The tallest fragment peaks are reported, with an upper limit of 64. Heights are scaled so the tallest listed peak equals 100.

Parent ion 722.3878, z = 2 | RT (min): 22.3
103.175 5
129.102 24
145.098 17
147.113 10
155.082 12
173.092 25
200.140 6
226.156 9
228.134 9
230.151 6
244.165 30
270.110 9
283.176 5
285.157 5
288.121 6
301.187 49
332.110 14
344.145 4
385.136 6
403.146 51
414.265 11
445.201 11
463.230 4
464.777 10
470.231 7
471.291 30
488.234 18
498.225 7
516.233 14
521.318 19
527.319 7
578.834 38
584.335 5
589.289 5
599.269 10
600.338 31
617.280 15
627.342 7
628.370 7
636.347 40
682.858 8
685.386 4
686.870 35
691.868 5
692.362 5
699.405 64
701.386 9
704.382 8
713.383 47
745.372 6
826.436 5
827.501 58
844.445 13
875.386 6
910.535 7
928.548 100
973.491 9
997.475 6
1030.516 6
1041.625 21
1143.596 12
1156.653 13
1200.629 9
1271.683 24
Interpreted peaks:
y9 928.548
y7 699.405
y8 827.501
b4 403.146
y3 301.187
precursor-H2O++ 713.383
y12++ 636.347
y11++ 578.834
y13++ 686.870
y6 600.338
y2 244.165
y5 471.291
b2 173.092
y12 1271.683
y1-H2O 129.102
y10 1041.625
y10++ 521.318
a5 488.234
a2 145.098
b6 617.280
b5 516.233
internal TDD 332.110
y11 1156.653
b8 844.445
b11 1143.596
b2-H2O 155.082
y1 147.113
b6-H2O 599.269
y9++ 464.777
b3-H2O 270.110
internal GIG 228.134
b9 973.491
y2-H2O 226.156
y12-H2O++ 627.342
b5-H2O 498.225
y9-H2O 910.535
b4-H2O 385.136
b10 1030.516
internal TK 230.151
b3 288.121
b7 745.372
b8-H2O 826.436
y3-H2O 283.176
internal DDL 344.145
Interpretation: ATDDLTKVEGIGPK (99%)
PTMs: none
Matched intensity: 88%
Protein's organism: Cellulophaga lytica
Observed mass: 1442.761 Da
Cleavage: one end was not made by the enzyme
Stretches of unproven order: none

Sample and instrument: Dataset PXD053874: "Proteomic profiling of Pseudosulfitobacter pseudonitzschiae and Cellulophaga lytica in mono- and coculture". Species listed for the study: Cellulophaga lytica and Pseudosulfitobacter pseudonitzschiae. Experimental condition: material: cells from agar colonies; medium: RMAR agar (1.2% agar). The proteins were cleaved with trypsin. Instrument: Orbitrap Exploris 480; fragmentation: HCD.